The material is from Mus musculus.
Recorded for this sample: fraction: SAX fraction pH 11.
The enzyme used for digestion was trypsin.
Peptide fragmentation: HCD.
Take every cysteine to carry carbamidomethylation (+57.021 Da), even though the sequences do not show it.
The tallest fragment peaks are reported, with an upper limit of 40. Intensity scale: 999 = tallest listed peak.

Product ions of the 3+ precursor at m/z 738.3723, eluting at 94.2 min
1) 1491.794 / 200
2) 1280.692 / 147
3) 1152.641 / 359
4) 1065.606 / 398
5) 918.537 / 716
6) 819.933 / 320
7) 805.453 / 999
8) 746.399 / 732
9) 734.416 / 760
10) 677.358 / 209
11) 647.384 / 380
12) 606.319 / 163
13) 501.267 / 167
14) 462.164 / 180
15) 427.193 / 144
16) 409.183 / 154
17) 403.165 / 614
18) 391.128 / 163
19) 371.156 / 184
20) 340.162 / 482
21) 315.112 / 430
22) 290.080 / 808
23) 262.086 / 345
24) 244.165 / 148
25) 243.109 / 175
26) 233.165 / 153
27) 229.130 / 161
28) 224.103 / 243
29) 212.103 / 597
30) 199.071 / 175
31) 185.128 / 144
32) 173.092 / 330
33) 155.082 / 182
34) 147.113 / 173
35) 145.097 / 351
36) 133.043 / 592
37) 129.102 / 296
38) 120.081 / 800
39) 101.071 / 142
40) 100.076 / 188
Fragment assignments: 147.11: y1 | 647.38: y6 | 734.42: y7 | 805.45: y8 | 918.54: y9 | 1065.61: y10 | 1152.64: y11 | 1280.69: y12 | 1491.79: y14 | 746.40: y14++ | 819.93: y15++ | 173.09: b2 | 462.16: b4 | 129.10: y1-H2O | 155.08: b2-H2O | 315.11: b3-H2O | 145.10: a2 | 185.13: internal-LA | 212.10: internal-PN | 243.11: internal-NQ | 262.09: internal-TC | 290.08: internal-CE | 340.16: internal-PNQ | 391.13: internal-TCE | 403.17: internal-CEL | 427.19: internal-PNQS | 101.07: Q immonium | 120.08: F immonium | 133.04: C(cam) immonium
Call: ATCELFPNQSFLASGSSIRK (0.99)
PTMs: only the fixed ones | Formula: C96H153N27O31S | Monoisotopic mass: 2212.0947 Da | Backbone bonds with an ion: 12 of 19 | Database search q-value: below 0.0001 | Organism: Mus musculus | Residues whose order the peaks leave open: A1-T2, C3-E4, P7-N8, G15-R19